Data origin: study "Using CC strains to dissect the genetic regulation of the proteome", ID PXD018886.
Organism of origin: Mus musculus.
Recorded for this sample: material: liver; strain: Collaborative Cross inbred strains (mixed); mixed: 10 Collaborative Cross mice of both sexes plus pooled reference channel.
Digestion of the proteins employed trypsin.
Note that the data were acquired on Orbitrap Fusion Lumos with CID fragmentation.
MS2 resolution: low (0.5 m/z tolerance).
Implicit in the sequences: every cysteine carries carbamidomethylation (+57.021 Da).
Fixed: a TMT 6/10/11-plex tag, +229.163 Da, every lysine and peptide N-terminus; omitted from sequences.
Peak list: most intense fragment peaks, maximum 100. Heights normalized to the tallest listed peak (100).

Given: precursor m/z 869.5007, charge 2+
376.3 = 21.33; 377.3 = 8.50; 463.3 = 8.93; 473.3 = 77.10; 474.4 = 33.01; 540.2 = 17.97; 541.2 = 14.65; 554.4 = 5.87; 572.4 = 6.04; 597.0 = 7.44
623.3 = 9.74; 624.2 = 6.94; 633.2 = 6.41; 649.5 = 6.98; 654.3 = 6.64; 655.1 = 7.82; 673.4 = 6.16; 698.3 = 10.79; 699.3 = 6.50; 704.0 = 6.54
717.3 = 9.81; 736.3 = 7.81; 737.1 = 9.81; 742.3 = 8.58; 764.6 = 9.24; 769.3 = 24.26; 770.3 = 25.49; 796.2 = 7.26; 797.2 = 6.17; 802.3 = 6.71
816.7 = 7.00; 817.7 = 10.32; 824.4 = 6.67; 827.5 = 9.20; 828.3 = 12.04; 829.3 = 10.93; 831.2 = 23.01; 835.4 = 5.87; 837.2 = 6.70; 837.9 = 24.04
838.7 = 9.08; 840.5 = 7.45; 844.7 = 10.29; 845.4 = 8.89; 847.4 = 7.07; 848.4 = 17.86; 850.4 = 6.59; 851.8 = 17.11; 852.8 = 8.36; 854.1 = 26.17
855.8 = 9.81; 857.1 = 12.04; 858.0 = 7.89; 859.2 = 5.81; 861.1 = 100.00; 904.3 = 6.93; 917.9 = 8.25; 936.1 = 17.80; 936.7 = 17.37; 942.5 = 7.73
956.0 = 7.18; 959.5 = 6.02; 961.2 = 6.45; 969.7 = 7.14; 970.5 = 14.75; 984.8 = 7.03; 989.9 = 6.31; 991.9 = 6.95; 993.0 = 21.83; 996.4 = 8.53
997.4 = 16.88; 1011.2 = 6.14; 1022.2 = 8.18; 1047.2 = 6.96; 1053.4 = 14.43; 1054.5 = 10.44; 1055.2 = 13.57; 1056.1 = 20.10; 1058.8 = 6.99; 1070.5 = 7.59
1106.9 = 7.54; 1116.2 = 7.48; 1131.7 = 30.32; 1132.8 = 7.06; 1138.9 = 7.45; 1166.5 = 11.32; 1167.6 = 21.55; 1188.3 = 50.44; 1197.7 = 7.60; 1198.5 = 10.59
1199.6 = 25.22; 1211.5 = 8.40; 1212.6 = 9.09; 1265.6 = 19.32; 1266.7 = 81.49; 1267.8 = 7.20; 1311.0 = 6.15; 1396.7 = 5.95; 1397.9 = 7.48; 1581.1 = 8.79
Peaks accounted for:
y1 +K: 376.3
y2 +P: 473.3
y3 +V: 572.4
y7: 969.7
y9 +ND: 1198.5
b2 +FY: 540.2
b3 +N: 654.3
b4 +D: 769.3
b6 +VQ: 996.4
b7 +G: 1053.4
b8 +L: 1166.5
b9 +V: 1265.6
y3-H2O: 554.4
b5-H2O: 850.4
y2 M+1: 474.4
b7 M+1: 1054.5
Top candidate: FYNDVQGLVPK
Probability correct: 0.99
Modified residues: only the fixed ones
Calculated monoisotopic mass: 1736.9867 Da
Intensity explained: 21%
Backbone bonds with an ion: 8 of 10
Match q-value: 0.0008
From protein: Protein RRP5 homolog (Pdcd11, Q6NS46)
Position in protein: 561-571
Organism: Mus musculus
Measured neutral mass: 1736.987 Da